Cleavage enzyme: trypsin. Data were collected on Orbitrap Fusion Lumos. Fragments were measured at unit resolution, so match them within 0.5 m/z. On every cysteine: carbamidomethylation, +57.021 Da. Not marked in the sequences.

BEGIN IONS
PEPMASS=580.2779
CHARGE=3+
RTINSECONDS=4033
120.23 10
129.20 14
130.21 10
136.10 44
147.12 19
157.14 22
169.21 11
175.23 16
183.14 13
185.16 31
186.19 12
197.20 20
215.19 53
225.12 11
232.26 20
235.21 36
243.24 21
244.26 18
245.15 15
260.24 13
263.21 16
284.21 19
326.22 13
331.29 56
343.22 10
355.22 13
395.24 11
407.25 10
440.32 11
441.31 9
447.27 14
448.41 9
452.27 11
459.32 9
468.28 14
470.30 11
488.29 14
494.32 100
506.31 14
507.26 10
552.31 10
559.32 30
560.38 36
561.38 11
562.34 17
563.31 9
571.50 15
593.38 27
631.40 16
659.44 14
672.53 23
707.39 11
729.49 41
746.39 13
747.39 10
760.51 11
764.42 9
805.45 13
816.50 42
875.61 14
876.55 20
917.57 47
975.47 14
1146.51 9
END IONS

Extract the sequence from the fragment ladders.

The 3+ precursor ion, m/z 580.2779, has neutral mass 1737.812 Da.

In the y series, reading runs from the C-terminus and begins at water plus a proton (19.018):
y1 175.23: +156.21 = R
y2 232.26: +57.03 = G
y3 331.29: +99.03 = V
y4 494.32: +163.03 = Y
y5 593.38: +99.06 = V
y6 707.39: +114.01 = N
y7 764.42: +57.03 = G
MH+ - last y ion: 974.40 = residues not identified by this step

b series from the N-terminal end, starting value H+ (1.007):
b? 468.28: +467.27 = residues not identified by this step
b? 631.40: +163.12 = Y
b? 746.39: +114.99 = D
b? 975.47: +229.08 = a gap that may be D + N, or K/Q + T (this step gives no order)
b? 1146.51: +171.04 = a gap that may be G + N (this step gives no order)

The steps fix <gap 467.27>YD<gap 229.08>GNVYVGR, where a mass stands for residues that they leave open.

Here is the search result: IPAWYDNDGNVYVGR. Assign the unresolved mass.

Gap 467.27 -> IPAW (467.253)
Gap 229.08 -> ND (229.070)
Calculated mass 1737.811 Da; observed 1737.812 Da.

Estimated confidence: confident, 98%
Peak annotations:
  175.23 y1
  232.26 y2
  331.29 y3
  494.32 y4
  593.38 y5
  707.39 y6
  764.42 y7
  729.49 y12++
  468.28 b4
  631.40 b5
  746.39 b6
  975.47 b8
  1146.51 b10
  157.14 y1-H2O
  215.19 y2-NH3
  183.14 a2
  440.32 y8++ or a4
  488.29 b8++ or y9-H2O++
  136.10 imm. Y